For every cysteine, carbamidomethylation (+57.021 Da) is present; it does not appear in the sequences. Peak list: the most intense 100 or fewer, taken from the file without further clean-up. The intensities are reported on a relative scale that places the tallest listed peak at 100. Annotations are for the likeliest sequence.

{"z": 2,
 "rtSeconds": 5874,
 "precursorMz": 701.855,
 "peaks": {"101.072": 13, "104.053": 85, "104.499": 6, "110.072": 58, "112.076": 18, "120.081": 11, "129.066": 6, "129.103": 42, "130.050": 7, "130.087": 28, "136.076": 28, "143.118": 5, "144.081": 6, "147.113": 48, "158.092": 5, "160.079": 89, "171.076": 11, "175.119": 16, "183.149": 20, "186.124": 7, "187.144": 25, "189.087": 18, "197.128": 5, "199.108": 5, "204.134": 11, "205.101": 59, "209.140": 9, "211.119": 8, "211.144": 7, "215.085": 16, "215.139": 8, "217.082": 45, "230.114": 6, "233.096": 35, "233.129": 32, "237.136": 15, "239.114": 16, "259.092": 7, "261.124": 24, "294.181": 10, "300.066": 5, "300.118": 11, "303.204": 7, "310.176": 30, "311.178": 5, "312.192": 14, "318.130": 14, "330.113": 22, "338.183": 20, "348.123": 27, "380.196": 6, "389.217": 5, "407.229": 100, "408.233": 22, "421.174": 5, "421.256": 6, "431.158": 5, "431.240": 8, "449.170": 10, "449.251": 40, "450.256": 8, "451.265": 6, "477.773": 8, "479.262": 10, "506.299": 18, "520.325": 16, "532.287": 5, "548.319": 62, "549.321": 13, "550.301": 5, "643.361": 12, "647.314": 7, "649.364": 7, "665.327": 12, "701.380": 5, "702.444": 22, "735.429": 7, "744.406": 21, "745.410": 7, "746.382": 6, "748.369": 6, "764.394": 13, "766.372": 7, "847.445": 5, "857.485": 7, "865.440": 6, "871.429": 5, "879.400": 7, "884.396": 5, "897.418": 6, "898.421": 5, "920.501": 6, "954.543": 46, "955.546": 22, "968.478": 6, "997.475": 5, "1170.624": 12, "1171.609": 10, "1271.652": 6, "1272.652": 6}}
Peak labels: imm M 104.053; imm H 110.072; y1-H2O 129.103; y1-NH3 130.087; imm Y 136.076; y1 147.113; internal PI-CO 183.149; internal IT-CO 187.144; internal TD-CO 189.087; internal VP 197.128; internal TP 199.108; a2 205.101; internal HV-CO 209.140; internal TH-CO 211.119; internal PI 211.144; b2-H2O 215.085; internal IT 215.139; internal TD 217.082; b2 233.096; internal PY-CO 233.129; internal HV 237.136; internal TH 239.114; internal PY 261.124; internal TPI-H2O 294.181; internal TDT-H2O 300.118; y2 310.176; y2 13C 311.178; internal TPI 312.192; internal TDT 318.130; b3-H2O 330.113; internal THV 338.183; b3 348.123; y3-H2O 389.217; y3 407.229; y3 13C 408.233; a4 421.174; b4-H2O 431.158; b4 449.170; internal PITH 449.251; internal PITH 13C 450.256; internal ITHV 451.265; y8²⁺ 477.773; y4 506.299; internal PITHV 548.319; internal PITHV 13C 549.321; y5 643.361; y6 744.406; y6 13C 745.410; y7 857.485; b8-H2O 879.400; b8 897.418; b8 13C 898.421; y8 954.543; y8 13C 955.546; y10 1170.624; y11 1271.652; y11 13C 1272.652
Sequence: MTDTPITHVPYK
ID confidence: 99%
Next best: none
Modified residues: none | Molecular formula: C63H99N15O19S | Calculated monoisotopic mass: 1401.6962 Da | Share of listed intensity explained: 74% | Protein: Tripartite tricarboxylate transporter family receptor (L490_0923, A0ABR4RGP8) | Location: 180-191 | Protein's organism: Bordetella bronchiseptica | Order not fixed by the main ion series: none

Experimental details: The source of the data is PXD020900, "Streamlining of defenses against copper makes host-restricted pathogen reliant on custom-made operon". Species of origin: Bordetella bronchiseptica. Conditions of this sample: material: cells; medium: Stainer-Scholte medium. Peptides were generated by digestion with trypsin. The experiment used Q Exactive as its mass spectrometer.